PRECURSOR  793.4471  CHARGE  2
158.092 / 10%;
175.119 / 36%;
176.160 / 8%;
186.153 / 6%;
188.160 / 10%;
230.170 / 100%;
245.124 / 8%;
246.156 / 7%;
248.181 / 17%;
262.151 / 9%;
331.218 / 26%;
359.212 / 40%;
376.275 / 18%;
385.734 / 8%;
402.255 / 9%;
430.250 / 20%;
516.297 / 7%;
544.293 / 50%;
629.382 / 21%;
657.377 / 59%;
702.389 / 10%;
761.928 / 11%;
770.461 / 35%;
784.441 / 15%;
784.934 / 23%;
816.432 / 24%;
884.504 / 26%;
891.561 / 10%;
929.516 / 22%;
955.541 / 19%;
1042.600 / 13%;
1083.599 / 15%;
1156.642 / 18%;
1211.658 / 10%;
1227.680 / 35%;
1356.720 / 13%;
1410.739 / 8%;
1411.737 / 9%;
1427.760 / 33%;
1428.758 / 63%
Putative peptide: (tmt)-EANLINAQQISR [0.99]
Modified residues: a TMT 6/10/11-plex tag on the N-terminus | Elemental formula: C64[13C]4H117N20[15N]O22 | Precursor error: +0.6 ppm | Intensity explained: 75% | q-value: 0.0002 | Source protein: receptor protein-tyrosine kinase (Eph, Q9V4E5) | Neutral mass: 1584.880 Da | Residues whose order the peaks leave open: none
Assigned peaks:
158.092 / 10% (y1-NH3);
175.119 / 36% (y1);
176.160 / 8% (?);
186.153 / 6% (?);
188.160 / 10% (?);
230.170 / 100% (tag ion);
245.124 / 8% (y2-NH3);
246.156 / 7% (?);
248.181 / 17% (?);
262.151 / 9% (y2);
331.218 / 26% (a1);
359.212 / 40% (b1);
376.275 / 18% (?);
385.734 / 8% (?);
402.255 / 9% (a2);
430.250 / 20% (b2);
516.297 / 7% (a3);
544.293 / 50% (b3);
629.382 / 21% (a4);
657.377 / 59% (b4);
702.389 / 10% (y6);
761.928 / 11% (?);
770.461 / 35% (b5);
784.441 / 15% (p-H2O²⁺);
784.934 / 23% (p-NH3²⁺);
816.432 / 24% (y7);
884.504 / 26% (b6);
891.561 / 10% (?);
929.516 / 22% (y8);
955.541 / 19% (b7);
1042.600 / 13% (y9);
1083.599 / 15% (b8);
1156.642 / 18% (y10);
1211.658 / 10% (b9);
1227.680 / 35% (y11);
1356.720 / 13% (?);
1410.739 / 8% (?);
1411.737 / 9% (?);
1427.760 / 33% (?);
1428.758 / 63% (?)

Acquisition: Source species: Drosophila melanogaster. The sample: run type: fraction series; strain: w1118; material: thorax (skeletal muscle), male; mixed conditions: age 1 week and 8 weeks; fraction: 13. Digestion: trypsin. Fragmentation: HCD; instrument: Orbitrap Fusion.